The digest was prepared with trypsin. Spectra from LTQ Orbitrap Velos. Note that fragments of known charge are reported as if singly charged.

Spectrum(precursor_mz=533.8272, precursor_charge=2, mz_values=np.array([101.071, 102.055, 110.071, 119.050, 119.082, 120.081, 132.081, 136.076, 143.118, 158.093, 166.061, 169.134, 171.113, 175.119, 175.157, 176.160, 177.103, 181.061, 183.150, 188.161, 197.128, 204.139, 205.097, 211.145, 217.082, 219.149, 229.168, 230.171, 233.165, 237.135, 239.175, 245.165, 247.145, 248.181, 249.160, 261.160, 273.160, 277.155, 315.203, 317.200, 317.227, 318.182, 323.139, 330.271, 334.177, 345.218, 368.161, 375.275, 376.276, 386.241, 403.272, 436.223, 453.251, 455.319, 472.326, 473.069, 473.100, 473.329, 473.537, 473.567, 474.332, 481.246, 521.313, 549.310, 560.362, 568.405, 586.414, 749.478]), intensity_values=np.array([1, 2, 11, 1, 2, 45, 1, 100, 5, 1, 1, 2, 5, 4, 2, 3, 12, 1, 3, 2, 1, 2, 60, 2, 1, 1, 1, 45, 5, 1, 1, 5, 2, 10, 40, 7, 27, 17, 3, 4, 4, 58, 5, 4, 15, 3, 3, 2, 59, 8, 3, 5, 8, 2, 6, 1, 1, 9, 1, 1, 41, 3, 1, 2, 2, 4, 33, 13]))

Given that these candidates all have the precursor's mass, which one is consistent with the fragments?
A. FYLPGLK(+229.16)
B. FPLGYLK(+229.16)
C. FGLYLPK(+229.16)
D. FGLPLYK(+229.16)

C; FGLYLPK(+229.16). Matched ions (b and y): 1 for A, 1 for B, 7 for C and 4 for D.

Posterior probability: 95%
Identified fragments: F immonium at 120.081, Y immonium at 136.076, GL-CO internal at 143.118, GL internal at 171.113, a2 at 177.103, LP-CO internal at 183.150, b2 at 205.097, LP internal at 211.145, tag ion at 230.171, LY-CO internal at 249.160, LY internal at 277.155, b3 at 318.182, GLY internal at 334.177, y1 at 376.276, a4 at 453.251, y2-H2O at 455.319, y2 at 473.329, b4 at 481.246, y3-H2O at 568.405, y3 at 586.414, y4 at 749.478